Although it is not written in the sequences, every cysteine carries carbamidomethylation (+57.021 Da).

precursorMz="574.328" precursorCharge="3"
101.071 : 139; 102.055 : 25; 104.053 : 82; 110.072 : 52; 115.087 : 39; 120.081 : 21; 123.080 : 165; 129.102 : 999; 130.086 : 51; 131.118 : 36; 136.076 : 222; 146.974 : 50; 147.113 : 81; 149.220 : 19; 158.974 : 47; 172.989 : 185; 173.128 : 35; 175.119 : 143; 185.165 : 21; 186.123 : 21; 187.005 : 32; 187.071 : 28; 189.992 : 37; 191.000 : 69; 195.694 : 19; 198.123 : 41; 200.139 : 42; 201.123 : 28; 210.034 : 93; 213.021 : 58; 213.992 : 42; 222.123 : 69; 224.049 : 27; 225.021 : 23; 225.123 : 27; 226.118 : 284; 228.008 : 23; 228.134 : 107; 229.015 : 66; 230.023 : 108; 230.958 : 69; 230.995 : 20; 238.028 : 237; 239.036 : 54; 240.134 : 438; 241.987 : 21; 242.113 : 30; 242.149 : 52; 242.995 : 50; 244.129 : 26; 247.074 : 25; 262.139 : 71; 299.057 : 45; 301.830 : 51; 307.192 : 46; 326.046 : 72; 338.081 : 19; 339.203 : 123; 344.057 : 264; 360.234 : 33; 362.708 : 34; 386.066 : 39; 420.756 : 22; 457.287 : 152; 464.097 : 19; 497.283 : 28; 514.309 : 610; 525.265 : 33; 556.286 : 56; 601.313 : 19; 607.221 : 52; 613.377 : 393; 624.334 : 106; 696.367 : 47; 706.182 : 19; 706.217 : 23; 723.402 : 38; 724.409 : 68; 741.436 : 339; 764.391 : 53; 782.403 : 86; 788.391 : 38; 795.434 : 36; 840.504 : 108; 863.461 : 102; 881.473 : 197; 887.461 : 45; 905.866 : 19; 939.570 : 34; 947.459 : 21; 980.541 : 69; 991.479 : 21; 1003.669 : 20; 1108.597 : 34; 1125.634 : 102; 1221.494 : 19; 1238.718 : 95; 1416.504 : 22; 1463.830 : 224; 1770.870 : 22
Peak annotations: 175.119 is y1+ | 360.234 is y3+ | 457.287 is y4+ | 514.309 is y5+ | 613.377 is y6+ | 307.192 is y6++ | 741.436 is y7+ | 840.504 is y8+ | 420.756 is y8++ | 939.570 is y9+ | 1125.634 is y11+ | 1238.718 is y12+ | 1463.830 is y14+ | 782.403 is b7+ | 881.473 is b8+ | 980.541 is b9+ | 1108.597 is b10+ | 497.283 is y5-NH3+ | 724.409 is y7-NH3+ | 362.708 is y7-NH3++ | 240.134 is b2-H2O+ | 764.391 is b7-H2O+ | 863.461 is b8-H2O+ | 624.334 is b12-NH3++ | 102.055 is a1+ | 186.123 is internal GK | 187.071 is internal GE | 198.123 is internal PQ-CO | 200.139 is internal VQ-CO | 226.118 is internal PQ | 228.134 is internal VQ | 242.149 is internal QI | 339.203 is internal PQI | 525.265 is internal PQIGE | 101.071 is Q immonium
Best match: EKPQIGEVVQVGPGKR
Probability: 99%
PTMs: none; Chemical formula: C75H129N23O23; Calculated mass: 1719.9632 Da; Intensity explained: 50%; Taxon: Synechocystis sp.; Measured neutral mass: 1719.962 Da; Residues whose order the peaks leave open: E1-K2, P3-Q4, G6-E7, G14-K15

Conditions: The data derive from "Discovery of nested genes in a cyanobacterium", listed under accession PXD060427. The sample is from Synechocystis sp. PCC 6803. The protease here was trypsin. The instrument was Q Exactive HF. Where isotope peaks gave a fragment's charge, it was converted to its singly charged m/z.